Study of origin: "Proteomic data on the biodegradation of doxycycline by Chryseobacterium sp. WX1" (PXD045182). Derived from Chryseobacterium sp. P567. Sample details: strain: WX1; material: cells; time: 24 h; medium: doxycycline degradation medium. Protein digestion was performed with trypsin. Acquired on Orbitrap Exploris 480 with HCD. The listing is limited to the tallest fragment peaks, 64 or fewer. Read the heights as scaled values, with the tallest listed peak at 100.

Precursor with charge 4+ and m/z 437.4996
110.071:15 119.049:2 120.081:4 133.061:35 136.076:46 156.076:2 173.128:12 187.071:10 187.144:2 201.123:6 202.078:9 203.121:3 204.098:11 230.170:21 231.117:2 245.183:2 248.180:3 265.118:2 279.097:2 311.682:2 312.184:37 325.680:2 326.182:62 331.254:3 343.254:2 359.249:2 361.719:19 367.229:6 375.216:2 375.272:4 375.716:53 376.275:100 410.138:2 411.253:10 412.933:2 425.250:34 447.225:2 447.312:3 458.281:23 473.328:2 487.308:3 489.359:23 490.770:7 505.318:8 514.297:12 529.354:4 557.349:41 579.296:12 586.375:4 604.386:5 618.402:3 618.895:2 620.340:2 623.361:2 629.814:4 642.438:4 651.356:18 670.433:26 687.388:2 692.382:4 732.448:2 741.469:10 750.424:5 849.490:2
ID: (tmt)-HFHVVMYDLK(tmt)
Match confidence: very high
Also possible: nothing close
Modified residues: a TMT 6/10/11-plex tag on the N-terminus and a TMT 6/10/11-plex tag on K10
Monoisotopic mass: 1745.9693 Da
Precursor mass error: +0.0 ppm
Cleavages seen: 9 of 9
Assignments:
110.071 15 H immonium
119.049 2 ?
120.081 4 F immonium
133.061 35 ?
136.076 46 Y immonium
156.076 2 ?
173.128 12 ?
187.071 10 ?
187.144 2 ?
201.123 6 ?
202.078 9 ?
203.121 3 internal VM-CO
204.098 11 ?
230.170 21 intact tag
231.117 2 internal VM
245.183 2 y2^2
248.180 3 ?
265.118 2 ?
279.097 2 internal YD
311.682 2 ?
312.184 37 ?
325.680 2 ?
326.182 62 b3^2
331.254 3 ?
343.254 2 ?
359.249 2 y1-NH3
361.719 19 ?
367.229 6 b1
375.216 2 ?
375.272 4 ?
375.716 53 b4^2
376.275 100 y1
410.138 2 internal MYD
411.253 10 ?
412.933 2 ?
425.250 34 b5^2
447.225 2 ?
447.312 3 ?
458.281 23 ?
473.328 2 ?
487.308 3 ?
489.359 23 y2
490.770 7 b6^2
505.318 8 ?
514.297 12 b2
529.354 4 ?
557.349 41 ?
579.296 12 ?
586.375 4 y3-H2O
604.386 5 y3
618.402 3 ?
618.895 2 ?
620.340 2 ?
623.361 2 a3
629.814 4 b8^2
642.438 4 ?
651.356 18 b3
670.433 26 ?
687.388 2 ?
692.382 4 ?
732.448 2 ?
741.469 10 ?
750.424 5 b4
849.490 2 b5